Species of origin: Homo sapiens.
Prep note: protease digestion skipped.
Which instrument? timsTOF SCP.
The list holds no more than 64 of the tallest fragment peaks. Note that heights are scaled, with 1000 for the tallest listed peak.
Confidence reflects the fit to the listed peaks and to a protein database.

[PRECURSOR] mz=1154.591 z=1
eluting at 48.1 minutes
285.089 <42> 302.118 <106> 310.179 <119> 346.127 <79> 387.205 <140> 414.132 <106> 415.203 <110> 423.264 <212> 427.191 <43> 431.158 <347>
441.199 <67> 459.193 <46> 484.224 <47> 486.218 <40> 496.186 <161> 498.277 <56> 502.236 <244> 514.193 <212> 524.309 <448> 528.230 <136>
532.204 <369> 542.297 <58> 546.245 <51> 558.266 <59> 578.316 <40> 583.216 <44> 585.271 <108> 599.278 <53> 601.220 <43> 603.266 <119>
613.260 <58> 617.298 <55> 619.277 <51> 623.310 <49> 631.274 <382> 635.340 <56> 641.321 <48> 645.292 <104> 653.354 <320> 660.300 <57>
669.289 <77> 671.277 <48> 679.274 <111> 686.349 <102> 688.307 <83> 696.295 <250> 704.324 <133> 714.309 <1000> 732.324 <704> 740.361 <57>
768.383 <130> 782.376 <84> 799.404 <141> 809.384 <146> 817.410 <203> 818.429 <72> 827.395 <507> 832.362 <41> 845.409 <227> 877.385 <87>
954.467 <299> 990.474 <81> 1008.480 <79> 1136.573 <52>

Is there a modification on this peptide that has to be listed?
No modifications to list.

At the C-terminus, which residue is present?
K, lysine.

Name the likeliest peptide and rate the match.
SIWDETLYK
Probability: 99%
Alternative assignments: none in contention

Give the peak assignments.
310.179 y2; 423.264 y3; 524.309 y4; 653.354 y5; 768.383 y6; 954.467 y7; 387.205 b3; 502.236 b4; 631.274 b5; 732.324 b6; 845.409 b7; 1008.480 b8; 635.340 y5-H2O; 484.224 b4-H2O; 613.260 b5-H2O; 714.309 b6-H2O; 827.395 b7-H2O; 990.474 b8-H2O; 704.324 a6; 817.410 a7; 1136.573 precursor-H2O; 302.118 WD internal; 346.127 DET internal; 415.203 IWD internal; 431.158 WDE internal; 532.204 WDET internal

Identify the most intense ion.
For m/z 714.309, the assignment is b6-H2O: the first 6 residues (SIWDET), charge 1+ after loss of water.